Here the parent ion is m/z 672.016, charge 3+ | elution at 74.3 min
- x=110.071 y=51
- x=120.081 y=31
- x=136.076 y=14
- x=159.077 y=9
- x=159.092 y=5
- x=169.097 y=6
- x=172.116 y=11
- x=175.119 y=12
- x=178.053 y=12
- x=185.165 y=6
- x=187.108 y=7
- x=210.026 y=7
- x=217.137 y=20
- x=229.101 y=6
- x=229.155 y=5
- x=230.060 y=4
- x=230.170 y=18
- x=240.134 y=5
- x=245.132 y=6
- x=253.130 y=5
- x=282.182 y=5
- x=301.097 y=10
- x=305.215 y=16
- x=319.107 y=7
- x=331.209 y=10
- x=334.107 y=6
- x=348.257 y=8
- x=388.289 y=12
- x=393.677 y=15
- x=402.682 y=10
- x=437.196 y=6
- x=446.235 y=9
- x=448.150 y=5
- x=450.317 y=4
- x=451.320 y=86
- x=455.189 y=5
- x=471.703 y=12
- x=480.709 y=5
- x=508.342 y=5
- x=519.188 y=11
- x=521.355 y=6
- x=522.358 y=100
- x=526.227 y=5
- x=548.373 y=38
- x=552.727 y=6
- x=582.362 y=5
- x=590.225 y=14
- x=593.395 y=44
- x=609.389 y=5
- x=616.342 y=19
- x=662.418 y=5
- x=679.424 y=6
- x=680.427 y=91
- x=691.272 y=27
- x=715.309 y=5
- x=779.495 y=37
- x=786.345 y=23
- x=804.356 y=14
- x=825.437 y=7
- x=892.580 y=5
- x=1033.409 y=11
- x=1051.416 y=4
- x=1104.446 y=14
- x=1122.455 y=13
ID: ADM(ox)GGAATIC(cam)SAIVSAAK(tmtpro)
Chance of being right: 0.99
Share of listed intensity explained: 58% | Backbone bonds with an ion: 13 of 17 | Source protein: Cytosol aminopeptidase (Lap3, Q9CPY7) | Precursor neutral mass: 2013.026 Da | Residues whose order the peaks leave open: A1-M3, C10-S11
Explained peaks: a2 159.077 | int(VS-H2O) 169.097 | int(VS) 187.108 | int(C(cam)SA-H2O) 301.097 | cleaved tag 305.215 | int(C(cam)SA) 319.107 | b3 334.107 | b5 448.150 | y1 451.320 | b6-CH4SO 455.189 | b6 519.188 | y2 522.358 | b7-CH4SO 526.227 | b7 590.225 | y3 593.395 | y4-H2O 662.418 | y4 680.427 | b8 691.272 | y5 779.495 | b9-H2O 786.345 | b9 804.356 | y6 892.580 | b11-H2O 1033.409 | b11 1051.416 | b12-H2O 1104.446 | b12 1122.455

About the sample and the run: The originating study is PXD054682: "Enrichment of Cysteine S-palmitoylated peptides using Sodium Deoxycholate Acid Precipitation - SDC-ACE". Organisms in this study: Acyrthosiphon pisum and Mus musculus. Conditions of this sample: material: tissue membrane protein fraction (pooled TMT mix of six tissues); tmt channels: kidney, heart, brain, liver, brown adipose tissue, white adipose tissue (2 replicates each), tissue mixture; extract: SDC-ACE enriched de-palmitoylated peptides; method: TMTpro labelling, high pH RP fractionation, Orbitrap Exploris 480, HCD; fraction: high pH fraction 05. Enzyme used for proteolysis: trypsin. Ion dissociation was performed by HCD.